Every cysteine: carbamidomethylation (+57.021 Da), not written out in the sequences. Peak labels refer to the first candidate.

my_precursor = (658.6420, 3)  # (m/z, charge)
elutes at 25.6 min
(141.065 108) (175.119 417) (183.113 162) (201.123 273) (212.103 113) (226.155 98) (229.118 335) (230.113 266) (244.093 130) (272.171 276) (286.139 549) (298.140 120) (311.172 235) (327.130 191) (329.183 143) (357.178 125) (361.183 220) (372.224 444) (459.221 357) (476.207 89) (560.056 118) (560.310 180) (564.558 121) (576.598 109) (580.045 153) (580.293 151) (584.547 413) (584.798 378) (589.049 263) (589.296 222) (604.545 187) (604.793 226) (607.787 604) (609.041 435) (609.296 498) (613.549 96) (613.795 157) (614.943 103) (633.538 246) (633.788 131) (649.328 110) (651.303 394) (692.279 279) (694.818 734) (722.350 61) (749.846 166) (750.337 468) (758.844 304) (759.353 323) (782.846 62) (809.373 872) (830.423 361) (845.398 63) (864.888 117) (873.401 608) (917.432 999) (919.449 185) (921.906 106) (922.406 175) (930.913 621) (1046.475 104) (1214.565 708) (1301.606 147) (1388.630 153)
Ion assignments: y1 at 175.119 | a2 at 201.123 | internal-TQ-H2O at 212.103 | internal-PK at 226.155 | b2 at 229.118 | internal-TQ at 230.113 | internal-DGA at 244.093 | b3 at 286.139 | internal-PAE at 298.140 | a4 at 329.183 | b4 at 357.178 | y3 at 361.183 | y8²⁺ at 459.221 | y4 at 476.207 | y11²⁺ at 607.787 | y12²⁺ at 651.303 | y6 at 692.279 | y13²⁺ at 694.818 | y14-NH3²⁺ at 750.337 | y14²⁺ at 758.844 | y14²⁺ 13C at 759.353 | y15²⁺ at 809.373 | y17-NH3²⁺ at 864.888 | y17²⁺ at 873.401 | y8 at 917.432 | y18-H2O²⁺ at 921.906 | y18-NH3²⁺ at 922.406 | y18²⁺ at 930.913 | y9 at 1046.475 | y11 at 1214.565 | y12 at 1301.606 | y13 at 1388.630
Suggested sequence: IDGATQSSPAEPKSEDADR
How sure: very high
Close rivals: none close
Chemical formula: C79H128N24O35
Monoisotopic mass: 1972.8974 Da
Precursor mass error: +3.4 ppm
Intensity explained: 62%
Cleavages seen: 14 of 18
Source protein: Leucine-rich repeat flightless-interacting protein 1 (LRRFIP1, Q32MZ4)
Species: Homo sapiens
Order not fixed by the main ion series: P9-A10, P12-K13, S14-E15, A17-D18

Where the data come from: The material is from Homo sapiens. The study maps the protein interaction partners of MAGED2 in HEK293T cells using three different strategies. One strategy compares immunoprecipitations of wild-type MAGED2 and the R446C variant against control immunoprecipitations in triplicate. Sample conditions: strain: HEK293T; material: cells. Digestion was done with trypsin. Spectra were acquired by HCD fragmentation.